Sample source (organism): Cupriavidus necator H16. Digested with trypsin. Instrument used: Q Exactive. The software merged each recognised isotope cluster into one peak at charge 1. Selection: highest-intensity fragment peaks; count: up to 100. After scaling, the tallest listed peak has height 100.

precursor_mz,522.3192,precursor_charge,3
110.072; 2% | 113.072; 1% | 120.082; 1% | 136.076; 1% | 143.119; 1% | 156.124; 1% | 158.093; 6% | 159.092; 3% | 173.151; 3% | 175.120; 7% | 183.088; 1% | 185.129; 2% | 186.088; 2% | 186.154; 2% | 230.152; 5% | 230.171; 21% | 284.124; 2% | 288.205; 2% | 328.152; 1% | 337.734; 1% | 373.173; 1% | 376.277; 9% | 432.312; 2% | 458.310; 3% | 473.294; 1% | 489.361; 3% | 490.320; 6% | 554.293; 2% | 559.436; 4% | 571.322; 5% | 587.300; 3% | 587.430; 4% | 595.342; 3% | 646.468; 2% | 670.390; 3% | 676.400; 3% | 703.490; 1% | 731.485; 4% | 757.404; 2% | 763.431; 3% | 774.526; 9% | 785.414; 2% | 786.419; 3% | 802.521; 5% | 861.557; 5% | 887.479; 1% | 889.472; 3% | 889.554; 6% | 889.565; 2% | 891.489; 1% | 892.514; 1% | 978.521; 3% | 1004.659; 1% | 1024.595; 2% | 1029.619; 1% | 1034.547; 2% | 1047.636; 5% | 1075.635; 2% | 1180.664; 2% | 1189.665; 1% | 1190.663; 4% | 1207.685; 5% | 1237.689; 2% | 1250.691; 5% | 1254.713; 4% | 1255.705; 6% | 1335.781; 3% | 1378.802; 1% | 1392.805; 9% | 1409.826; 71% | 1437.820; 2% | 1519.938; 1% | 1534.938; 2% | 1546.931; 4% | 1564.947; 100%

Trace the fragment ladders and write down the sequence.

The precursor at m/z 522.3192 with charge 3+ has a neutral mass of 1563.936 Da.

For the y series, read from the C-terminus and start from water plus a proton (19.018):
y1 376.277: +357.259 = K(+229.16)
y2 490.320: +114.043 = N
y3 676.400: +186.080 = W
y4 763.431: +87.031 = S
y? 891.489: +128.058 = possibly Q, or A + G
y? 978.521: +87.032 = S
MH+ exceeds the last y ion by 586.42, corresponding to K(+229.16) with the terminal +229.16

b series read N-terminus first; origin at a proton (1.007):
b1 587.430: +586.423 = K(+229.16) with the terminal +229.16
b3 731.485: +144.055 = possibly G + S
b4 802.521: +71.036 = A
b5 889.554: +87.033 = S
b6 1075.635: +186.081 = W
Remaining mass between the last b ion and MH+ - H2O: 471.30 = possibly K(+229.16) + N

Across the two ladders, b 731.485 to the complement of y 891.489: 57.02 = G

The assignment is [+229.1629]-K[+229.1629]SGASWNK[+229.1629], and calculation gives its mass as 1563.934 Da.

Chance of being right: 0.99
Fragment annotation: 376.277 = y1 | 490.320 = y2 | 676.400 = y3 | 763.431 = y4 | 891.489 = y6 | 978.521 = y7 | 587.430 = b1 | 337.734 = b2²⁺ | 731.485 = b3 | 802.521 = b4 | 889.554 = b5 | 1075.635 = b6 | 595.342 = b7²⁺ | 473.294 = y2-NH3 | 559.436 = a1 | 646.468 = a2 | 703.490 = a3 | 774.526 = a4 | 861.557 = a5 | 1047.636 = a6 | 1564.947 = prec | 159.092 = imm(W) | 230.171 = intact tag